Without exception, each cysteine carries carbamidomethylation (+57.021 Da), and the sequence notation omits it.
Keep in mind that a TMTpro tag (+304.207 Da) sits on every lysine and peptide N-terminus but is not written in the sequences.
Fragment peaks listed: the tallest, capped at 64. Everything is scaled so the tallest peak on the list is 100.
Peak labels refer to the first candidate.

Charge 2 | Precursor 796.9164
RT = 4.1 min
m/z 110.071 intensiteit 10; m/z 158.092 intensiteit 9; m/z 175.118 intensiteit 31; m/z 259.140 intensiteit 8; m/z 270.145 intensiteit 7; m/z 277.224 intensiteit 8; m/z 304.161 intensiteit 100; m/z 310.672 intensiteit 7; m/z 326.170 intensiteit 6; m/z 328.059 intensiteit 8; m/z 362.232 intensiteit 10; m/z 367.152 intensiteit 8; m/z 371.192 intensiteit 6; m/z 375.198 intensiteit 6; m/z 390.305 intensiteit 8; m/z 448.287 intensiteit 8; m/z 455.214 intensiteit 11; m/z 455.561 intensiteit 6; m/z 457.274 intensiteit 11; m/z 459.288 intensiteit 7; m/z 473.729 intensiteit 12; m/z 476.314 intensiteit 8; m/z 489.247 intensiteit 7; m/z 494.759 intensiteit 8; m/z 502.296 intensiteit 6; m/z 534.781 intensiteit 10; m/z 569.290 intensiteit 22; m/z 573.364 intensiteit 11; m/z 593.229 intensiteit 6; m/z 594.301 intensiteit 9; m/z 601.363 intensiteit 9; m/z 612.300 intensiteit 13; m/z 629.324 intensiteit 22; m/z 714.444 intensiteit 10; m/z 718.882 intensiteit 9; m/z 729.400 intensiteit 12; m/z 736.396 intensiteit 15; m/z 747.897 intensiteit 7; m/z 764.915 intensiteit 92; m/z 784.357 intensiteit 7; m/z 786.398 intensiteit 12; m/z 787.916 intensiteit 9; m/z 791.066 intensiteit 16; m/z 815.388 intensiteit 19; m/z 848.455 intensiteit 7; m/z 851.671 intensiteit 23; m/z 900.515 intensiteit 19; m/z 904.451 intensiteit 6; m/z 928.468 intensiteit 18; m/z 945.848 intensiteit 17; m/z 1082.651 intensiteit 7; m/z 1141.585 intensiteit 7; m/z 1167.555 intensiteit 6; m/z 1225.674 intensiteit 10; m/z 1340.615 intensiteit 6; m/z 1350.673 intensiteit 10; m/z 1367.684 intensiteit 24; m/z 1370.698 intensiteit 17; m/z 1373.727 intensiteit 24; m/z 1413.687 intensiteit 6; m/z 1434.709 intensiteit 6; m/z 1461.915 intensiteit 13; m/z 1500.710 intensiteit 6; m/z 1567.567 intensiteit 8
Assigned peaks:
175.118,y1+
304.161,y2+
629.324,y5+
815.388,y7+
928.468,y8+
1141.585,y10+
158.092,y1-NH3+
612.300,y5-NH3+
502.296,b2-CH4SO+
601.363,b3-CH4SO+
714.444,b4-CH4SO+
900.515,b6-CH4SO+
1225.674,b9-CH4SO+
764.915,prec-CH4SO++
787.916,prec-H2O++
326.170,int PID
455.214,int EPID
Possible sequences:
* M[+15.9949]NVIGEPIDER - 99%
Explained intensity: 45%
Bonds covered: 6 of 10
Protein's organism: Homo sapiens
Precursor neutral mass: 1591.818 Da
Order not fixed by the main ion series: N2-V3, G5-E6, P7-D9

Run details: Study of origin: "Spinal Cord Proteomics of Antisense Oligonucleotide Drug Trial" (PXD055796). Sampled organism(s): Homo sapiens. Experimental condition: run type: fraction series; material: spinal cord tissue; extract: high-pH reversed-phase peptide fraction; fraction: 60. The digestion used trypsin. Note that the data were acquired on Orbitrap Astral with HCD fragmentation.